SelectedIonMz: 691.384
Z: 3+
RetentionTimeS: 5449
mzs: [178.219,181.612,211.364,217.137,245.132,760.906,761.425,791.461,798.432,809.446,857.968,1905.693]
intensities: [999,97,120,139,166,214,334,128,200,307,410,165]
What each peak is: {"a2": 217.137, "b2": 245.132, "y13^2": 760.906, "y5": 798.432, "y14^2": 809.446, "y15^2": 857.968}
Leading candidate: LMLPPPPLTASGVFSK(+114.04)FR
P(correct): 0.90
PTMs: a diglycine remnant of ubiquitin on K16
Formula: C97H154N24O24S
Calculated monoisotopic mass: 2071.1289 Da
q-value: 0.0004
Measured neutral mass: 2071.130 Da

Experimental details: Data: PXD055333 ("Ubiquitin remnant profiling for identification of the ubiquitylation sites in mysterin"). The analysed material came from Homo sapiens. Experimental condition: strain: HEK293T; material: cells; genotype: mysterin RZ finger mutant (H4509A) overexpression; extract: K-ε-GG ubiquitin remnant peptide enrichment. The protease used was trypsin. The instrument in this experiment was Orbitrap Fusion Lumos; ions were fragmented by HCD.